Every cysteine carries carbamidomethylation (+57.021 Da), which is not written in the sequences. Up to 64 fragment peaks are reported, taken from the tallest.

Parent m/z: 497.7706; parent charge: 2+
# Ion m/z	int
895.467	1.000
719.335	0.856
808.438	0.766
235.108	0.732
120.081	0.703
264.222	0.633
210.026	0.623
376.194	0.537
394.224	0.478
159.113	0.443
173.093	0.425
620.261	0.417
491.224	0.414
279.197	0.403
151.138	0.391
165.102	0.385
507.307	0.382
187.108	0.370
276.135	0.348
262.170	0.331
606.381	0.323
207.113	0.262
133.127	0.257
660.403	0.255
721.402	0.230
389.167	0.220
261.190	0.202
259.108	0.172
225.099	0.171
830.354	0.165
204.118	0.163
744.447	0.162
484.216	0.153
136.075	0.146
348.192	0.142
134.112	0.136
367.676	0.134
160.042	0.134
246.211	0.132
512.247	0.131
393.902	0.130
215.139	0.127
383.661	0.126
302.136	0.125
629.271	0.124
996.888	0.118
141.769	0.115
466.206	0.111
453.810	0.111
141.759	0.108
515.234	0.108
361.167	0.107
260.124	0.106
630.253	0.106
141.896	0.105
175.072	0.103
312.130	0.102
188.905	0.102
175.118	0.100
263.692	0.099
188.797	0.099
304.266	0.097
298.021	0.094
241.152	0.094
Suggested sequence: VSSDVIDQK[+4.0251], near certain, 99%
Molecular formula: C41H67[2H]4N11O17; Matched intensity: 35%; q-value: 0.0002; Source protein: Eukaryotic translation initiation factor 3 subunit L (EIF3L, Q9Y262); Position in protein: 79-87; Organism: Homo sapiens; Order not shown by the fragments: none
Explained peaks: 895.467: y8, 808.438: y7, 394.224: y3, 159.113: a2, 279.197: y2, 151.138: y1, 507.307: y4, 187.108: b2, 262.170: y2-NH3, 606.381: y5, 133.127: y1-H2O, 721.402: y6, 389.167: b4, 134.112: y1-NH3, 302.136: int. SDV

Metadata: Sampled organism(s): Homo sapiens. The sample: strain: HEK293T; material: cells; extract: FLAG pull-down of PP7-tagged RNA. Enzyme used for proteolysis: trypsin. Instrument = Orbitrap Fusion; fragmentation = HCD.